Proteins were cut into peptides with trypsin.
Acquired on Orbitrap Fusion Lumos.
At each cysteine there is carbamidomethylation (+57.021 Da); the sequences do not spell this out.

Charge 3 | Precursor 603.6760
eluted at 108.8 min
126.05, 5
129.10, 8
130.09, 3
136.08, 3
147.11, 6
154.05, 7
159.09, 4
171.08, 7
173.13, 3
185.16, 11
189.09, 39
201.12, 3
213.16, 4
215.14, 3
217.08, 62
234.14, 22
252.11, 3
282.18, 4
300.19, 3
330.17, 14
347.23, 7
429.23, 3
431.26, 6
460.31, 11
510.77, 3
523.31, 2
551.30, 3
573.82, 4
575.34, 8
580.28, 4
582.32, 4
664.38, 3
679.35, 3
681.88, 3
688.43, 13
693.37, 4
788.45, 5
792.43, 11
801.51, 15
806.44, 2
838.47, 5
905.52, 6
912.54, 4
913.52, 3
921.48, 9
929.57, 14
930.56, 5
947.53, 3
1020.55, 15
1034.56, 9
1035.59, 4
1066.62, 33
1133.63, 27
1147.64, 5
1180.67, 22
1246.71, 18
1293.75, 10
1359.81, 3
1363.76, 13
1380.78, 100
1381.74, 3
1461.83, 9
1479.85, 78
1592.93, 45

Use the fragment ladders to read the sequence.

The precursor appears at m/z 603.6760 with charge 3+; its neutral mass is 1808.006 Da.

y ladder (C-terminus first), start = water + proton (19.018):
y1 147.11: +128.09 = K
y2 234.14: +87.03 = S
y3 347.23: +113.09 = L/I
y4 460.31: +113.08 = L/I
y5 575.34: +115.03 = D
y6 688.43: +113.09 = L/I
y7 801.51: +113.08 = L/I
y8 929.57: +128.06 = Q
y9 1066.62: +137.05 = H
y10 1180.67: +114.05 = N
y11 1293.75: +113.08 = L/I
y12 1380.78: +87.03 = S
y13 1479.85: +99.07 = V
y14 1592.93: +113.08 = L/I
Subtracting the last y ion from MH+: 216.08 = tentatively D + T, or E + S, order unknown

b series, read from the N-terminus, beginning at a proton (1.007):
b2 217.08: +216.07 = tentatively D + T, or E + S, order unknown
b3 330.17: +113.09 = L/I
b4 429.23: +99.06 = V

Result: <gap 216.07>LVSLNHQLLDLLSK, incomplete where a mass is shown. Leu and Ile weigh the same, so both are written L.

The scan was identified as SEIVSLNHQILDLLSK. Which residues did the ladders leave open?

216.07 Da is SE, whose residues add up to 216.075.
The whole peptide comes to 1808.004 Da, against 1808.006 measured.

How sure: 0.99
Ions assigned: 129.10 is y1-H2O, 130.09 is y1-NH3, 147.11 is y1, 173.13 is internal SL-CO, 185.16 is internal IV-CO, 189.09 is a2, 201.12 is internal SL, 213.16 is internal IV, 217.08 is b2, 234.14 is y2, 252.11 is internal NH, 282.18 is internal IVS-H2O, 300.19 is internal IVS, 330.17 is b3, 347.23 is y3, 429.23 is b4, 460.31 is y4, 575.34 is y5, 582.32 is y10-NH3 2+, 688.43 is y6, 801.51 is y7, 912.54 is y8-NH3, 929.57 is y8, 1066.62 is y9, 1180.67 is y10, 1293.75 is y11, 1363.76 is y12-NH3, 1380.78 is y12, 1461.83 is y13-H2O, 1479.85 is y13, 1592.93 is y14